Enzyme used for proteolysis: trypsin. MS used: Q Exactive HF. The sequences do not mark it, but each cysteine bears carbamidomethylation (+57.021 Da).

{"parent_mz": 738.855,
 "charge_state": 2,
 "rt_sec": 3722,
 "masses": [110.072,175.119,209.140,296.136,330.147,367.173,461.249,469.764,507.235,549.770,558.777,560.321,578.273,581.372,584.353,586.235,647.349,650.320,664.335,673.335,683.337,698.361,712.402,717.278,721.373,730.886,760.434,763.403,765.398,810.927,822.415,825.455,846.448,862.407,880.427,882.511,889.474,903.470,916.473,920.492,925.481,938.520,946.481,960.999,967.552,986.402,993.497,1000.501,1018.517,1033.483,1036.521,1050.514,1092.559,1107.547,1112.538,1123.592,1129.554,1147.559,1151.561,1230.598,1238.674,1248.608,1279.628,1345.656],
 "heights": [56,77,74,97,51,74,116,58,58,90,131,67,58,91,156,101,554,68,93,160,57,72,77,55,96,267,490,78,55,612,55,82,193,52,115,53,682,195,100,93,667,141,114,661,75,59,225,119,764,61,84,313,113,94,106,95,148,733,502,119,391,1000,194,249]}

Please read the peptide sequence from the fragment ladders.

The precursor ion (m/z 738.855, charge 2+) has a neutral mass of 1475.695 Da.

The y-ion series, read from the C-terminus, with a start of 19.018 (water plus a proton):
y1 175.119: +156.101 = R
y? 461.249: +286.130 = a stretch of undetermined residues
y? 560.321: +99.072 = V
y? 647.349: +87.028 = S
y? 760.434: +113.085 = L/I
y? 889.474: +129.040 = E
y? 1018.517: +129.043 = E
y? 1147.559: +129.042 = E
y? 1248.608: +101.049 = T
y? 1345.656: +97.048 = P
Mass difference, last y ion to MH+: 131.05 = M

The b series is read from the N-terminus and starts from a proton (1.007):
b? 330.147: +329.140 = a stretch of undetermined residues
b? 717.278: +387.131 = a stretch of undetermined residues

What the steps support is MPTEEELSV<gap 286.130>R; they leave the rest open. L = Leu or Ile.

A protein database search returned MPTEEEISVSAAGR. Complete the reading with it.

286.130: SAAG, 286.128 by calculation
The peptide's calculated mass is 1475.693 Da.

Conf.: 99%
Peak labels: y1 = 175.119, b3 = 330.147, y5 = 461.249, y6 = 560.321, internal-PTEEE = 586.235, y7 = 647.349, y13-H2O²⁺ = 664.335, y13²⁺ = 673.335, b6 = 717.278, y8 = 760.434, y9 = 889.474, y10-H2O = 1000.501, y10 = 1018.517, y11-H2O = 1129.554, y11 = 1147.559, y12-H2O = 1230.598, y12 = 1248.608, y13 = 1345.656